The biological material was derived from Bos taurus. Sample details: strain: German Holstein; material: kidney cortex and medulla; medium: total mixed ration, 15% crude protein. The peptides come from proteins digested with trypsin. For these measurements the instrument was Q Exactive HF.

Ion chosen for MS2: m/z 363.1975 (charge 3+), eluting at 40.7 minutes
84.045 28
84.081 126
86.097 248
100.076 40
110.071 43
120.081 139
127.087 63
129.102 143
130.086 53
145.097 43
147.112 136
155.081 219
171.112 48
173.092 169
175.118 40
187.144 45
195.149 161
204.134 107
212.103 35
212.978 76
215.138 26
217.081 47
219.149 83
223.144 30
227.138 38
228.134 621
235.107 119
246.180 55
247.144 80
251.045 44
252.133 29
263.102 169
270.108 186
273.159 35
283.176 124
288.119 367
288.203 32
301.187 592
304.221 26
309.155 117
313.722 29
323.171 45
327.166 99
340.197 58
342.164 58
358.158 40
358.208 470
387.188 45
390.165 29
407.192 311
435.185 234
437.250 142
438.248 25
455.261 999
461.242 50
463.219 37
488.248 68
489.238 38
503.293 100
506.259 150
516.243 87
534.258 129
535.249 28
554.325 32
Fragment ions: 147.11 is y1 | 204.13 is y2 | 301.19 is y3 | 358.21 is y4 | 455.26 is y5 | 228.13 is y5++ | 554.33 is y6 | 173.09 is b2 | 288.12 is b3 | 435.19 is b4 | 534.26 is b5 | 129.10 is y1-H2O | 130.09 is y1-NH3 | 283.18 is y3-H2O | 340.20 is y4-H2O | 155.08 is b2-H2O | 270.11 is b3-H2O | 516.24 is b5-H2O | 145.10 is a2 | 407.19 is a4 | 506.26 is a5 | 212.10 is int(GPG) | 217.08 is int(TD) | 219.15 is int(FV-CO) | 235.11 is int(DF-CO) | 247.14 is int(FV) | 252.13 is int(PGP) | 263.10 is int(DF) | 309.16 is int(PGPG) | 461.24 is int(DFVV) | 463.22 is int(TDFV) | 84.08 is imm K-NH3 | 120.08 is imm F
Leading candidate: ATDFVVPGPGK
P(correct): 0.99
Modifications: none
Chemical formula: C50H78N12O15
Theoretical neutral mass: 1086.5710 Da
Intensity explained: 77%
Bond coverage: 9 of 10
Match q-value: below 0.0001
Measured neutral mass: 1086.571 Da
Order not shown by the fragments: A1-T2